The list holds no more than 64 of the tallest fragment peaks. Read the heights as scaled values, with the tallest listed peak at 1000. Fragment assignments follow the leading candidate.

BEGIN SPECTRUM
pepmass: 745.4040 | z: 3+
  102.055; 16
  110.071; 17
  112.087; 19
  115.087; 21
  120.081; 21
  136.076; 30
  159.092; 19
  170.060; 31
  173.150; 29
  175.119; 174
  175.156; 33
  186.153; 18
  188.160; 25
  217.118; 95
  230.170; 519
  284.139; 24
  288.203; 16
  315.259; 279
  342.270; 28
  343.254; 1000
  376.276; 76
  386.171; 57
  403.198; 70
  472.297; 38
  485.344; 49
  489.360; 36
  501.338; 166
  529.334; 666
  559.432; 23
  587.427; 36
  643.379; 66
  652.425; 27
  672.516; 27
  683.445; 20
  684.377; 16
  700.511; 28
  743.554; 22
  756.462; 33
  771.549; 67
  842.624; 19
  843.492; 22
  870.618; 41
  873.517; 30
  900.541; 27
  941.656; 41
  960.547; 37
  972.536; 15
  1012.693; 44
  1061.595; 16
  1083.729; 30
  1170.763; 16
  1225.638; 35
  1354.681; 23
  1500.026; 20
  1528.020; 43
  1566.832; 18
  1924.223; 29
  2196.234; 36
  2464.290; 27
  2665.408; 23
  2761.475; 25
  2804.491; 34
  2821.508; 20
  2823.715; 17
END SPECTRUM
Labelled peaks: 102.055 [Imm-E]; 112.087 [Imm-R-NH3]; 159.092 [Imm-W]; 175.119 [y1]; 230.170 [cleaved tag]; 288.203 [y2]; 315.259 [a1]; 343.254 [b1]; 501.338 [a2]; 529.334 [b2]; 643.379 [b3]; 756.462 [b4]; 843.492 [b5]; 873.517 [y8]; 960.547 [y9]; 972.536 [b6]; 1061.595 [y10]
Assignment: [TMT6plex]-IWNLSENSTSGSTQLVLR [0.99]
Mods: a TMT 6/10/11-plex tag on the N-terminus; Molecular formula: C94[13C]4H161N26[15N]O32; Calculated mass: 2233.1906 Da; Bonds covered: 11 of 17; Protein's organism: Homo sapiens; Neutral mass: 2233.190 Da; Stretches of unproven order: N7-S8, G11-V16

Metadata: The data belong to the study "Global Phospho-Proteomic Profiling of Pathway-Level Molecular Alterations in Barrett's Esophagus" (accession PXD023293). This one is from Homo sapiens. Recorded for this sample: material: esophageal biopsy; multiplexed: Barrett's esophagus, paired adjacent normal and non-Barrett's control biopsies. Digestion protease: trypsin. The experiment used Q Exactive HF-X as its mass spectrometer. These are deconvoluted peaks, so an ion of higher charge, the precursor included, can appear at its 1+ m/z.